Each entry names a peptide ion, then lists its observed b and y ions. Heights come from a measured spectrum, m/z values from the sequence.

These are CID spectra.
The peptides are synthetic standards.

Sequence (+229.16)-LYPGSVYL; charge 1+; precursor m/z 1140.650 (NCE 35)
mz: 343.254 | I: 14 | annotation: b1
mz: 506.318 | I: 91 | annotation: b2
mz: 603.370 | I: 2 | annotation: b3
mz: 635.340 | I: 40 | annotation: y6
mz: 660.392 | I: 9 | annotation: b4
mz: 747.424 | I: 57 | annotation: b5
mz: 798.403 | I: 43 | annotation: y7
mz: 846.492 | I: 100 | annotation: b6
mz: 1009.556 | I: 91 | annotation: b7

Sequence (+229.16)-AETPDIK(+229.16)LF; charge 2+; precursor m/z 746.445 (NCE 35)
mz: 301.207 | I: 19 | annotation: b1
mz: 430.250 | I: 58 | annotation: b2
mz: 481.300 | I: 1 | annotation: y6^2
mz: 531.298 | I: 58 | annotation: b3
mz: 531.823 | I: 10 | annotation: y7^2
mz: 607.363 | I: 83 | annotation: b7^2
mz: 636.428 | I: 14 | annotation: y3
mz: 663.905 | I: 100 | annotation: b8^2
mz: 749.512 | I: 8 | annotation: y4
mz: 856.461 | I: 10 | annotation: b6
mz: 864.539 | I: 3 | annotation: y5
mz: 961.592 | I: 55 | annotation: y6
mz: 1062.640 | I: 30 | annotation: y7
mz: 1191.682 | I: 11 | annotation: y8

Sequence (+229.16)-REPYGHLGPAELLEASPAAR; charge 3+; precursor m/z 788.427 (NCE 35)
mz: 317.193 | I: 1 | annotation: y3
mz: 351.182 | I: 1 | annotation: y7^2
mz: 386.271 | I: 8 | annotation: b1
mz: 388.219 | I: 3 | annotation: b4^2
mz: 407.725 | I: 3 | annotation: y8^2
mz: 414.246 | I: 11 | annotation: y4
mz: 416.729 | I: 6 | annotation: b5^2
mz: 464.267 | I: 3 | annotation: y9^2
mz: 485.259 | I: 34 | annotation: b6^2
mz: 501.278 | I: 15 | annotation: y5
mz: 515.314 | I: 10 | annotation: b2
mz: 528.788 | I: 6 | annotation: y10^2
mz: 541.801 | I: 39 | annotation: b7^2
mz: 564.306 | I: 4 | annotation: y11^2
mz: 570.312 | I: 41 | annotation: b8^2
mz: 572.315 | I: 38 | annotation: y6
mz: 612.367 | I: 7 | annotation: b3
mz: 618.838 | I: 10 | annotation: b9^2
mz: 641.344 | I: 7 | annotation: y13^2
mz: 654.357 | I: 28 | annotation: b10^2
mz: 697.886 | I: 11 | annotation: y14^2
mz: 701.358 | I: 56 | annotation: y7
mz: 718.878 | I: 100 | annotation: b11^2
mz: 766.415 | I: 23 | annotation: y15^2
mz: 775.430 | I: 42 | annotation: b4
mz: 794.926 | I: 4 | annotation: y16^2
mz: 814.442 | I: 44 | annotation: y8
mz: 831.962 | I: 25 | annotation: b13^2
mz: 832.451 | I: 28 | annotation: b5
mz: 876.457 | I: 6 | annotation: y17^2
mz: 896.483 | I: 55 | annotation: b14^2
mz: 924.984 | I: 13 | annotation: y18^2
mz: 927.526 | I: 34 | annotation: y9
mz: 932.002 | I: 23 | annotation: b15^2
mz: 969.510 | I: 21 | annotation: b6
mz: 975.518 | I: 20 | annotation: b16^2
mz: 989.505 | I: 6 | annotation: y19^2
mz: 1056.568 | I: 15 | annotation: y10
mz: 1059.563 | I: 17 | annotation: b18^2
mz: 1082.594 | I: 11 | annotation: b7
mz: 1095.081 | I: 13 | annotation: b19^2
mz: 1127.605 | I: 6 | annotation: y11
mz: 1139.616 | I: 10 | annotation: b8
mz: 1224.658 | I: 18 | annotation: y12
mz: 1281.680 | I: 30 | annotation: y13
mz: 1394.764 | I: 6 | annotation: y14

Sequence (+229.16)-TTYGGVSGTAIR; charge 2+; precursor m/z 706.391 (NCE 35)
mz: 288.203 | I: 4 | annotation: y2
mz: 331.218 | I: 33 | annotation: b1
mz: 359.240 | I: 8 | annotation: y3
mz: 432.266 | I: 40 | annotation: b2
mz: 460.288 | I: 4 | annotation: y4
mz: 490.762 | I: 4 | annotation: y10^2
mz: 517.309 | I: 17 | annotation: y5
mz: 541.285 | I: 2 | annotation: y11^2
mz: 595.329 | I: 37 | annotation: b3
mz: 604.341 | I: 37 | annotation: y6
mz: 652.350 | I: 37 | annotation: b4
mz: 709.372 | I: 21 | annotation: b5
mz: 760.431 | I: 27 | annotation: y8
mz: 808.440 | I: 85 | annotation: b6
mz: 817.453 | I: 92 | annotation: y9
mz: 895.472 | I: 31 | annotation: b7
mz: 952.494 | I: 13 | annotation: b8
mz: 980.516 | I: 73 | annotation: y10
mz: 1053.541 | I: 25 | annotation: b9
mz: 1081.564 | I: 100 | annotation: y11
mz: 1124.578 | I: 67 | annotation: b10
mz: 1237.663 | I: 65 | annotation: b11